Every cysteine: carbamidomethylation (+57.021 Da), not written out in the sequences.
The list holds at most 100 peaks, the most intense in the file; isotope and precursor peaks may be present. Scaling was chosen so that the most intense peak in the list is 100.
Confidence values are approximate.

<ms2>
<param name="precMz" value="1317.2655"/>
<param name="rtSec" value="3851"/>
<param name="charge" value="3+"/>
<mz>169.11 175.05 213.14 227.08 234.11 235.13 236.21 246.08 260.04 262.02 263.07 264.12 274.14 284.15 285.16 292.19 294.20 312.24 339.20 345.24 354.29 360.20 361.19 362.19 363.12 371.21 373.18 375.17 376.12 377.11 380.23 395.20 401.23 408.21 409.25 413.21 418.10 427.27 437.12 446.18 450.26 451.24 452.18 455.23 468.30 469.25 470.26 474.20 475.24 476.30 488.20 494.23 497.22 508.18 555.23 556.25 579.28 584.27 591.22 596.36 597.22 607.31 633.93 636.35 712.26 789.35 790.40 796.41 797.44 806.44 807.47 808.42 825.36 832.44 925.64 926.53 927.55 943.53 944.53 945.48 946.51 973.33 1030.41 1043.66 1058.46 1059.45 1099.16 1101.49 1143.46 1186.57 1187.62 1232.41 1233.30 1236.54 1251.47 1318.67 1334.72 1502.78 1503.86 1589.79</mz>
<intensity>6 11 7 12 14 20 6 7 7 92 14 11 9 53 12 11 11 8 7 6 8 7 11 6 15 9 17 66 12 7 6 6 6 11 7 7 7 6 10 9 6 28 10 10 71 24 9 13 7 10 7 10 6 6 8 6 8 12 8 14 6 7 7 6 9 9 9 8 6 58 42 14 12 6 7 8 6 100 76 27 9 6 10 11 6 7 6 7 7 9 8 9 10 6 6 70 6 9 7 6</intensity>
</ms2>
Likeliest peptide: TCLVCMASFCQEHLQPHFDSPAFQDHPLQPPVR
Posterior probability: 0.90
Modifications: only the fixed ones; Formula: C173H257N49O50S4; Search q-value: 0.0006; Organism: Homo sapiens
Peak assignments:
175.05: y1
274.14: y2
371.21: y3
468.30: y4
596.36: y5
806.44: y7
943.53: y8
1058.46: y9
1186.57: y10
1232.41: y21^2+
262.02: b2
375.17: b3
474.20: b4
354.29: y3-NH3
450.26: y4-H2O
451.24: y4-NH3
579.28: y5-NH3
789.35: y7-NH3
234.11: a2
376.12: b3 M+1
452.18: y4-NH3 M+1
469.25: y4 M+1
597.22: y5 M+1
944.53: y8 M+1
1187.62: y10 M+1

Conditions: The biological source of the sample is Homo sapiens. Enzyme: trypsin. MS2 spectra: HCD, acquired on Q Exactive HF. Fragment tolerance: 0.5 m/z.